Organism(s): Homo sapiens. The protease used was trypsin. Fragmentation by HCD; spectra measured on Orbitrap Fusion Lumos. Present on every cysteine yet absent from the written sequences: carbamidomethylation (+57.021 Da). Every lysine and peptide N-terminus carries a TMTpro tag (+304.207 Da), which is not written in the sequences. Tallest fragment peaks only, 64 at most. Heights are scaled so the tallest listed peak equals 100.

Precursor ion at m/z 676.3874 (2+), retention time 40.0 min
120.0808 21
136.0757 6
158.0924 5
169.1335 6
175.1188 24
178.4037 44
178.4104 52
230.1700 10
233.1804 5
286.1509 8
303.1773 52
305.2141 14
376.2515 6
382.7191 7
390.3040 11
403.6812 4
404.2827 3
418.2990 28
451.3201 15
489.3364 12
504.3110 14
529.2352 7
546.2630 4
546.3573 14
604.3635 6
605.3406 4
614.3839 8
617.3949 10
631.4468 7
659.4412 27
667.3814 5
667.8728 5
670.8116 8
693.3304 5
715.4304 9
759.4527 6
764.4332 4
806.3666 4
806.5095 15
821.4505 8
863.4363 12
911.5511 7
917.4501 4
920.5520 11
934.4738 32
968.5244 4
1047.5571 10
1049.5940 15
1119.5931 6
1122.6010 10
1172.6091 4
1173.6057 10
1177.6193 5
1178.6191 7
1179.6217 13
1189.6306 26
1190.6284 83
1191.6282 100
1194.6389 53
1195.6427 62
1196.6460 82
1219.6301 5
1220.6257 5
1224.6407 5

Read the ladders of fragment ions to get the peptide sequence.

The precursor's neutral mass is 1350.760 Da, given m/z 676.3874 and charge 2+.

Beginning at water plus a proton (19.018), read the y ions from the C-terminus:
y1 175.1188: +156.1010 = R
y2 303.1773: +128.0585 = Q
y4 546.2630: +243.0857 = a gap that fits D + Q, or E + N, or G + W (order open)
y5 693.3304: +147.0674 = F
y7 863.4363: +170.1059 = a gap that fits A + V, or G + L/I (order open)
y8 934.4738: +71.0375 = A
Beyond the last y ion, up to the whole peptide (MH+): 417.29 = L/I with the terminal +304.21

Stepping through the b ions from the N-terminus, beginning from a proton (1.007):
b1 418.2990: +417.2917 = L/I with the terminal +304.21
b2 489.3364: +71.0374 = A
b3 546.3573: +57.0209 = G
b4 659.4412: +113.0839 = L/I
b5 806.5095: +147.0683 = F
b6 920.5520: +114.0425 = N
b7 1049.5940: +129.0420 = E
Step from the final b ion to the whole peptide (MH+ - H2O): 284.16 = a gap that fits Q + R (order open)

The sequence assigned to this spectrum is LAGLFNEQR, and its computed mass is 1350.758 Da. The ladders do not distinguish L from I.

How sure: firm, 99%
Peak identities: y(1) +R = 175.1188 | y(2) +Q = 303.1773 | y(4) +NE = 546.2630 | y(5) +F = 693.3304 | y(7) +GL = 863.4363 | y(8) +A = 934.4738 | b(1) +L = 418.2990 | b(2) +A = 489.3364 | b(3) +G = 546.3573 | b(4) +L = 659.4412 | b(5) +F = 806.5095 | b(6) +N = 920.5520 | b(7) +E = 1049.5940 | y(1)-NH3 = 158.0924 | y(2)-NH3 = 286.1509 | y(4)-NH3 = 529.2352 | y(8)-NH3 = 917.4501 | a(1) = 390.3040 | a(4) = 631.4468 | parent-H2O^2 = 667.3814 | parent-NH3^2 = 667.8728 | immonium F = 120.0808 | whole tag = 305.2141